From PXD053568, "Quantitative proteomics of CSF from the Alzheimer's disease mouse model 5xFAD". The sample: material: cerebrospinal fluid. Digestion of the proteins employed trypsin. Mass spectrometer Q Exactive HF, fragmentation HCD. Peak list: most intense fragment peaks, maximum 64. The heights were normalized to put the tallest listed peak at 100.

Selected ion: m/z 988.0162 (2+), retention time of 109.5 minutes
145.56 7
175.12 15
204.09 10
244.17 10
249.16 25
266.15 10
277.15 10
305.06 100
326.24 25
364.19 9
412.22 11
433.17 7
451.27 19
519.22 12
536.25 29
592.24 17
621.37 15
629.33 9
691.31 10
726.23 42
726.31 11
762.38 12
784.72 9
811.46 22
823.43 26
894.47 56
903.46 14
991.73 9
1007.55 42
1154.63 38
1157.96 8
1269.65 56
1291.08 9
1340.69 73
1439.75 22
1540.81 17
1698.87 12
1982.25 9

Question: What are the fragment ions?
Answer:
| m/z | ion |
|---|---|
| 175.12 | y1+ |
| 249.16 | a2+ |
| 277.15 | b2+ |
| 364.19 | b3+ |
| 451.27 | y3+ |
| 621.37 | y5+ |
| 823.43 | y7+ |
| 894.47 | y8+ |
| 1007.55 | y9+ |
| 1154.63 | y10+ |
| 1269.65 | y11+ |
| 1340.69 | y12+ |
| 1439.75 | y13+ |
| 1540.81 | y14+ |
| 1698.87 | y16+ |

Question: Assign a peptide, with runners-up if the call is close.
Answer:
1) LYSATVADFLASDAVIYR [near certain, 99%]

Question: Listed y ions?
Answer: y1, y3, y5, y7, y8, y9, y10, y11, y12, y13, y14 and y16.